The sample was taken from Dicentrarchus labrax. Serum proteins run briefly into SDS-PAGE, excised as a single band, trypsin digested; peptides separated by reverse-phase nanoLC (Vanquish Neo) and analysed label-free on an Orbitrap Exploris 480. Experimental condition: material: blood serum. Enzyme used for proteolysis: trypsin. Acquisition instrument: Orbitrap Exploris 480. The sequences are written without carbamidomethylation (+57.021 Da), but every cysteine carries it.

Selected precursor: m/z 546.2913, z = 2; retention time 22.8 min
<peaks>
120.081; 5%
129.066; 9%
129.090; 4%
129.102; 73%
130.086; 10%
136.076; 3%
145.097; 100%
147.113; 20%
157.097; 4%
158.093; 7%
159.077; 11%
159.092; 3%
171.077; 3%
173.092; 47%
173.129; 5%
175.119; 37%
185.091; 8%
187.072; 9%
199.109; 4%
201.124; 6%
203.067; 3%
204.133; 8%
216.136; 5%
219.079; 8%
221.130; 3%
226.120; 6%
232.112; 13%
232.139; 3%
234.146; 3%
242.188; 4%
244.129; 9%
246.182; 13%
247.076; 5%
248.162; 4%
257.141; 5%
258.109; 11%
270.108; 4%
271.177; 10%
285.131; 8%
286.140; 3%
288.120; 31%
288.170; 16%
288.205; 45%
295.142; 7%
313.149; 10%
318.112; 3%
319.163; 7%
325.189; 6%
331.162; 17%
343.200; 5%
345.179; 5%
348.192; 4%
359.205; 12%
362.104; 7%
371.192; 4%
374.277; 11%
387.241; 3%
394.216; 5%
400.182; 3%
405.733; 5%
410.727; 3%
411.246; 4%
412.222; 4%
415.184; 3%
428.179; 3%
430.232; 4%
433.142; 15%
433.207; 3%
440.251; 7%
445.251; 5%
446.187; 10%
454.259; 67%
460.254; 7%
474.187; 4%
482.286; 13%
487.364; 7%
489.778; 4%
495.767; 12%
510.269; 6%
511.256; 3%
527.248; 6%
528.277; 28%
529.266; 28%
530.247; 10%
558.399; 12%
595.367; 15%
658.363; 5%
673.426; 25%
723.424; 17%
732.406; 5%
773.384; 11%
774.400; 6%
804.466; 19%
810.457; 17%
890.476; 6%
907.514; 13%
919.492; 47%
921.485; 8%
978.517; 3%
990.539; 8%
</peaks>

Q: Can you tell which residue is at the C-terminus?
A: That is lysine (K).

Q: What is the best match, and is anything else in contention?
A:
1. TADMDALKVK | almost certain

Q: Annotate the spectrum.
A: 129.102 [y1-H2O] | 130.086 [y1-NH3] | 145.097 [a2] | 147.113 [y1] | 173.092 [b2] | 246.182 [y2] | 270.108 [b3-H2O] | 288.120 [b3] | 318.112 [int(ADM)] | 362.104 [int(DMD)] | 374.277 [y3] | 433.142 [int(ADMD)] | 460.254 [y8++] | 487.364 [y4] | 495.767 [y9++] | 558.399 [y5] | 673.426 [y6] | 804.466 [y7] | 919.492 [y8] | 990.539 [y9]